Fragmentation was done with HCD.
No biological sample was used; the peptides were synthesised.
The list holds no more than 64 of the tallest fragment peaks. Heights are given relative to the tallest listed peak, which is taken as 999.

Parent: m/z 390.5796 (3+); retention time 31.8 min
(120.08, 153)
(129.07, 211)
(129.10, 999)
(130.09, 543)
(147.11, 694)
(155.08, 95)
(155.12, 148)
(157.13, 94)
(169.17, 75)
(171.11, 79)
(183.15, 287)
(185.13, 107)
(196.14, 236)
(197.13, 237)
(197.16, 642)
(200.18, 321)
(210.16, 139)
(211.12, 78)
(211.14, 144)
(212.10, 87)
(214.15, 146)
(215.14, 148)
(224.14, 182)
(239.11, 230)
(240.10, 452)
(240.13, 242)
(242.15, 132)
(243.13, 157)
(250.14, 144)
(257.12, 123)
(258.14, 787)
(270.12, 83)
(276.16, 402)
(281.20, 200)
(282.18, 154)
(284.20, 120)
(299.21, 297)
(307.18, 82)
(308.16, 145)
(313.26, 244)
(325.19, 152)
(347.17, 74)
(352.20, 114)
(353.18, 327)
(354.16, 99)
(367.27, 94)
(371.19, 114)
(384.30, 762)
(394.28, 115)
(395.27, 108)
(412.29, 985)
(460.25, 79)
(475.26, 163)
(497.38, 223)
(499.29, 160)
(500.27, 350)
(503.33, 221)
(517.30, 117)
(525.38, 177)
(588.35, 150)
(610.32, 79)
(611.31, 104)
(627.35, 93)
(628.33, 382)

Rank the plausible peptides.
#1 KVALIQQLEK: secure

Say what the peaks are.
* 129.10 = y1-H2O+
* 130.09 = y1-NH3+
* 147.11 = y1+
* 157.13 = internal AL-CO
* 171.11 = internal VA
* 185.13 = internal AL
* 200.18 = a2+
* 210.16 = b2-H2O+
* 211.14 = b2-NH3+
* 214.15 = internal IQ-CO
* 215.14 = internal LE-CO
* 242.15 = internal IQ
* 243.13 = internal LE
* 250.14 = y4-H2O++
* 257.12 = internal QQ
* 258.14 = y2-H2O+
* 276.16 = y2+
* 281.20 = b3-H2O+
* 282.18 = b3-NH3+
* 284.20 = internal VAL
* 299.21 = b3+
* 353.18 = internal QLE-H2O
* 371.19 = internal QLE
* 384.30 = a4+
* 394.28 = b4-H2O+
* 395.27 = b4-NH3+
* 412.29 = b4+
* 497.38 = a5+
* 499.29 = y4-H2O+
* 500.27 = y4-NH3+
* 517.30 = y4+
* 525.38 = b5+
* 627.35 = y5-H2O+
* 628.33 = y5-NH3+

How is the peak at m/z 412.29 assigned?
The peak at m/z 412.29 is the ion b4+, which here means the first 4 residues (KVAL), charge 1+.

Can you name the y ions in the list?
y1, y2 and y4.

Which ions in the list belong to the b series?
b3, b4 and b5.

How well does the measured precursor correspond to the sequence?
The calculated m/z equals 390.5799; accordingly, the error equals -0.8 ppm.